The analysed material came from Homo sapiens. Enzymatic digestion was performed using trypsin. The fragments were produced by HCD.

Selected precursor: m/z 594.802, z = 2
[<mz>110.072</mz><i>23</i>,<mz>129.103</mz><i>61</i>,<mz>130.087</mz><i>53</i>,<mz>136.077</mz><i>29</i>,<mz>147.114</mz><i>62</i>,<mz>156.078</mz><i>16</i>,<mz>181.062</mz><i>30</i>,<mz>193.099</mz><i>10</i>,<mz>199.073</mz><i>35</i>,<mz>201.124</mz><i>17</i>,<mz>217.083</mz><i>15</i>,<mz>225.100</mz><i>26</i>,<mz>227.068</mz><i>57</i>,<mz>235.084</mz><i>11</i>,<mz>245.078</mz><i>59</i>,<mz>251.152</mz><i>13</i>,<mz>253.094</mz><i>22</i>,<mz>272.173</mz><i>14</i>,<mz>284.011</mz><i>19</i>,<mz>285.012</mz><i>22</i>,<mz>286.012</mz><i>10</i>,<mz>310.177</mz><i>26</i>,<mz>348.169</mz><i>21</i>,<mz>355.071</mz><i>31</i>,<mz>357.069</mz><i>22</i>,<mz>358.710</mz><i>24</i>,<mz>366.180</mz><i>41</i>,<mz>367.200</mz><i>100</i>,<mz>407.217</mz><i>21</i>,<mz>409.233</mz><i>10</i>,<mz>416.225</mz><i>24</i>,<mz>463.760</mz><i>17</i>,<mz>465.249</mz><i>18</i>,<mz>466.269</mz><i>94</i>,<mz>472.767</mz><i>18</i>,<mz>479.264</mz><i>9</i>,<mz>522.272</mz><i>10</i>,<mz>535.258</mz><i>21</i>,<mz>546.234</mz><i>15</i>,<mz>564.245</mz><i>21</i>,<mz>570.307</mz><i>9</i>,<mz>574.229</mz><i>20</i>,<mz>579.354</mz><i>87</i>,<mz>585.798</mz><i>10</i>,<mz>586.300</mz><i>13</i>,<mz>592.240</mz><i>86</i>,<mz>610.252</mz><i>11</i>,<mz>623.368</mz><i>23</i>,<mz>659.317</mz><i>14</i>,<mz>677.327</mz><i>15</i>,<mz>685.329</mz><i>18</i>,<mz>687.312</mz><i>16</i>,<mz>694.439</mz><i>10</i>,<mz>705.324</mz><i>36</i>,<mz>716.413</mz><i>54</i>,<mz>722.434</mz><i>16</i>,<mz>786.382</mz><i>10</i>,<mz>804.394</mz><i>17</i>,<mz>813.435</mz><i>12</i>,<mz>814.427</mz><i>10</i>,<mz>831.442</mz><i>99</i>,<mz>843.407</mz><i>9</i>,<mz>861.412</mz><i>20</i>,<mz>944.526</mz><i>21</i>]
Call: EDLN[Deamidated]HLVGYK [99%]
Modified residues: deamidation on N4
Formula: C53H81N13O18
Calculated monoisotopic mass: 1187.5823 Da
Explained intensity: 69%
From protein: Nucleotide triphosphate diphosphatase NUDT15 (NUDT15, Q9NV35)
Location: 151-160
Taxon: Homo sapiens
Neutral mass: 1187.589 Da
Order not fixed by the main ion series: E1-D2
Peak identities: {"110.07": "imm(H)", "129.10": "y1-H2O", "130.09": "y1-NH3", "136.08": "imm(Y)", "147.11": "y1", "217.08": "a2", "225.10": "N[Deamidated]H-CO internal", "227.07": "b2-H2O", "245.08": "b2", "251.15": "HL internal", "253.09": "N[Deamidated]H internal", "310.18": "y2", "358.71": "y6 2+", "366.18": "LN[Deamidated]H internal", "367.20": "y3", "416.23": "y7 2+", "465.25": "N[Deamidated]HLV internal", "466.27": "y4", "472.77": "y8 2+", "479.26": "LN[Deamidated]HL internal", "579.35": "y5", "585.80": "precursor-H2O 2+", "586.30": "precursor-H2O 2+ iso1", "592.24": "b5-H2O", "610.25": "b5", "705.32": "b6-H2O", "716.41": "y6", "804.39": "b7-H2O", "831.44": "y7", "861.41": "b8-H2O", "944.53": "y8"}